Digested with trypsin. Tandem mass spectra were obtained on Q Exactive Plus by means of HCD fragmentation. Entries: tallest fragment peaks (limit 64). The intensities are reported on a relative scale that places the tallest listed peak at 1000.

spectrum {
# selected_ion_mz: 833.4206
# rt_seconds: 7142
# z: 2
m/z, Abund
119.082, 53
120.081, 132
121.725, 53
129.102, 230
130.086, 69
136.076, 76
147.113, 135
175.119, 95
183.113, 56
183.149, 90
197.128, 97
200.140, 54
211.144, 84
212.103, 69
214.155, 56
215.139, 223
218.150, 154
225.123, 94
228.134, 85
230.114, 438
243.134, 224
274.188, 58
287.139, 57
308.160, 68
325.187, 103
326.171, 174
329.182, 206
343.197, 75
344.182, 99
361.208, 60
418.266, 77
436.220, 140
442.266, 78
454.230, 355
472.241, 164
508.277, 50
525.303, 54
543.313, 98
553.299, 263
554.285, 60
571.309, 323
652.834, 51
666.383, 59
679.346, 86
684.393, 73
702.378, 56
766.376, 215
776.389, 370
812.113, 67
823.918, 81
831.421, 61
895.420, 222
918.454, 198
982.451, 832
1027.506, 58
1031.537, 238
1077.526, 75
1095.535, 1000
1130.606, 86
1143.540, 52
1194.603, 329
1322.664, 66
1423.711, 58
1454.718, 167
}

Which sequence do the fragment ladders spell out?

At charge 2+, a precursor m/z of 833.4206 gives a neutral mass of 1664.827 Da.

y fragments, read from the C-terminus, starting with one water and one proton (19.018):
y1 147.113: +128.095 = K
y2 218.150: +71.037 = A
y4 418.266: +200.116 = a gap that could be L/I + S, or T + V
y6 679.346: +261.080 = a gap that could be M(+15.99) + N
y7 766.376: +87.030 = S
y8 895.420: +129.044 = E
y9 982.451: +87.031 = S
y10 1095.535: +113.084 = L/I
y11 1194.603: +99.068 = V
y12 1322.664: +128.061 = Q
y13 1423.711: +101.047 = T
Gap from the last y ion to MH+: 242.12 = a gap that could be E + L/I, or K + N

Reading from the N-terminal end, the b series starts at a proton (1.007):
b2 243.134: +242.127 = a gap that could be E + L/I, or K + N
b3 344.182: +101.048 = T
b4 472.241: +128.059 = Q
b5 571.309: +99.068 = V
b6 684.393: +113.084 = L/I

What the steps support is <gap 242.127>TQVLSES<gap 261.080><gap 200.116>AK; they leave the rest open. Read L as L or I.

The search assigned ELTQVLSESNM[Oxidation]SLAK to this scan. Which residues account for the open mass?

EL weighs 242.127, for the gap of 242.127.
NM[Oxidation] weighs 261.078, for the gap of 261.080.
SL weighs 200.116, for the gap of 200.116.
Whole peptide: calculated 1664.829 Da, measured 1664.827.

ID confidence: 0.99
Ions assigned: 147.11 y1; 218.15 y2; 418.27 y4; 679.35 y6; 766.38 y7; 895.42 y8; 982.45 y9; 1095.54 y10; 1194.60 y11; 1322.66 y12; 1423.71 y13; 243.13 b2; 344.18 b3; 472.24 b4; 571.31 b5; 684.39 b6; 129.10 y1-H2O; 130.09 y1-NH3; 200.14 y2-H2O; 702.38 y7-CH4SO; 831.42 y8-CH4SO; 918.45 y9-CH4SO; 1031.54 y10-CH4SO; 1077.53 y10-H2O; 1130.61 y11-CH4SO; 652.83 y12-H2O²⁺; 225.12 b2-H2O; 326.17 b3-H2O; 454.23 b4-H2O; 553.30 b5-H2O; 554.29 b5-NH3; 666.38 b6-H2O; 215.14 a2; 543.31 a5; 212.10 int. TQ-H2O; 228.13 int. QV; 230.11 int. TQ; 325.19 int. LTQ-H2O; 329.18 int. TQV; 343.20 int. LTQ; 442.27 int. LTQV